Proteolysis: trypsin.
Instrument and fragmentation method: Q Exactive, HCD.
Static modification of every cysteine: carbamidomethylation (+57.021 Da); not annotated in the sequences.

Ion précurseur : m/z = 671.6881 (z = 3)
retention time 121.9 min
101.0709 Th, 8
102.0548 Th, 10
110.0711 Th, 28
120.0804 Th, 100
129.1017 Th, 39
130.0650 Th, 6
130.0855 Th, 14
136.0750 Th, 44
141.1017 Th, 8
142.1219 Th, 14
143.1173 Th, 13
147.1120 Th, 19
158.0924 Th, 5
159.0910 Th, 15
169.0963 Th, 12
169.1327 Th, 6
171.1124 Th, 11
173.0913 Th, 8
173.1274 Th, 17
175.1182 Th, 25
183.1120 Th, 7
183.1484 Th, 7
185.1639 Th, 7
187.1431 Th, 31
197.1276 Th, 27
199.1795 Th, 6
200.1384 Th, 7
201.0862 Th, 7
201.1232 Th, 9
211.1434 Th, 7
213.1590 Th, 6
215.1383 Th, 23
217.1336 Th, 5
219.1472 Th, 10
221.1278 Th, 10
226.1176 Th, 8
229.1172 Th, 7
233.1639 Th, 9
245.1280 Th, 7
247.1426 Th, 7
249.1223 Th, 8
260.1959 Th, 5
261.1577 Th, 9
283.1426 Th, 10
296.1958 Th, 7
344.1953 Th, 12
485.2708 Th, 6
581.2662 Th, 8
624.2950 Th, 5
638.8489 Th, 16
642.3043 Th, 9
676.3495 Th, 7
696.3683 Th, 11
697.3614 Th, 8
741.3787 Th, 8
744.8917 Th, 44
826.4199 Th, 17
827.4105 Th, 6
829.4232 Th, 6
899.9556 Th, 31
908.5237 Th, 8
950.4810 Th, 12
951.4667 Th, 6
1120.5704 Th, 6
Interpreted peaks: F immonium = 120.0804; Y immonium = 136.0750; y1-NH3 = 158.0924; AT internal = 173.0913; y1 = 175.1182; VL-CO internal = 185.1639; a2 = 187.1431; b2-H2O = 197.1276; VL internal = 213.1590; b2 = 215.1383; TF-CO internal = 221.1278; TF internal = 249.1223; b3-H2O = 344.1953; PDRPD internal = 581.2662; y11++ = 638.8489; y6 = 696.3683; y13++ = 744.8917; y14++ = 826.4199; y15++ = 899.9556; y8 = 908.5237; y16++ = 950.4810
Match: ITFYPDRPDVLATFTTR
Conf.: high
Error: +2.9 ppm
Intensity explained: 52%
Cleavages seen: 8 of 16